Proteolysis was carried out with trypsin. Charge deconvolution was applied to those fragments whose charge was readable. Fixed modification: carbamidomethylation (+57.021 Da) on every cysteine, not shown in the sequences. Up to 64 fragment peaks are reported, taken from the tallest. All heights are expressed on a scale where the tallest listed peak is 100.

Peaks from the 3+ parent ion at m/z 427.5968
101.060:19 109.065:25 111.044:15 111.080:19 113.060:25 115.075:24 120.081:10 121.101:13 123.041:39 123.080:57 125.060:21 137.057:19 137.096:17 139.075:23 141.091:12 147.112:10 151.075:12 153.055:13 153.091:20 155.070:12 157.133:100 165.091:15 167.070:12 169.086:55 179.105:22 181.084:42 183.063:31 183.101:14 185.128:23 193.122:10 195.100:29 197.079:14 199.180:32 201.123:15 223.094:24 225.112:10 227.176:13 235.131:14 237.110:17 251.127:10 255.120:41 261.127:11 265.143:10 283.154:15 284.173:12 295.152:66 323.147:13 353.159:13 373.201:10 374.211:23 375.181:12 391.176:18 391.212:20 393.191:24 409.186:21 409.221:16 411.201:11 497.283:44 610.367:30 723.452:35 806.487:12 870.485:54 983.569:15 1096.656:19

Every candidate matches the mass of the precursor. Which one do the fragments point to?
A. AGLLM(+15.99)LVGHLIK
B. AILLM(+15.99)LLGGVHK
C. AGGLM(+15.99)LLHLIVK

Answer: B

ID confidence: 0.99
Identified fragments: y(1) 147.112; a(2) 157.133; b(2) 185.128; y(2) 284.173; LLM(+15.99) internal 374.211; y(5) 497.283; y(6) 610.367; y(7) 723.452; y(8)-CH4SO 806.487; y(8) 870.485; y(9) 983.569; y(10) 1096.656